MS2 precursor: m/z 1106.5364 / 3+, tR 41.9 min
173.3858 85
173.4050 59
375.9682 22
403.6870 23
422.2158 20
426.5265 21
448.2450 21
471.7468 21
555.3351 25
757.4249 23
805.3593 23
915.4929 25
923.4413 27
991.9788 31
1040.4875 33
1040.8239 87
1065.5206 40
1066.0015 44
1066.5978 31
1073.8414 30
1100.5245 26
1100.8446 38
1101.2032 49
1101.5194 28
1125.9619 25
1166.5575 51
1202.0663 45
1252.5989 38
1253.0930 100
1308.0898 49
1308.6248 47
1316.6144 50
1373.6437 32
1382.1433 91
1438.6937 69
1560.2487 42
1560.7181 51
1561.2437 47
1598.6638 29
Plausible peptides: {"VVGWLMQTASDFHGFYHDC(+57.02)PVLTAAPIER": 0.90}
Mass error: +2.3 ppm
Intensity explained: 58%
Bonds covered: 11 of 28
Taxon: Ferrimicrobium acidiphilum
Order not fixed by the main ion series: G3-W4, S10-D11, G14-L22, T23-R29
Matched peaks: 1253.0930 y22²⁺ M+1, 1382.1433 y24²⁺, 1040.8239 y27³⁺ M+1, 1438.6937 y25²⁺, 1166.5575 y20²⁺, 1316.6144 y23²⁺, 1308.0898 y23-NH3²⁺, 1202.0663 y21²⁺, 1560.2487 y27²⁺, 1065.5206 y18²⁺, 1252.5989 y22²⁺, 1100.8446 p-NH3³⁺, 1040.4875 y27³⁺, 1373.6437 y24-NH3²⁺, 991.9788 y17²⁺, 923.4413 y16²⁺, 1100.5245 p-H2O³⁺, 915.4929 b8, 555.3351 b5, 757.4249 y7

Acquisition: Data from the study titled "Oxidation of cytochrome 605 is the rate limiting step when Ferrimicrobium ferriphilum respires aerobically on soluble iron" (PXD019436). The sample was taken from Ferrimicrobium acidiphilum DSM 19497. Conditions of this sample: run type: fraction series; strain: DSM 19497; material: cells; fraction: basic reverse phase fraction 07. Protein cleavage by trypsin. Acquired on Orbitrap Fusion with HCD.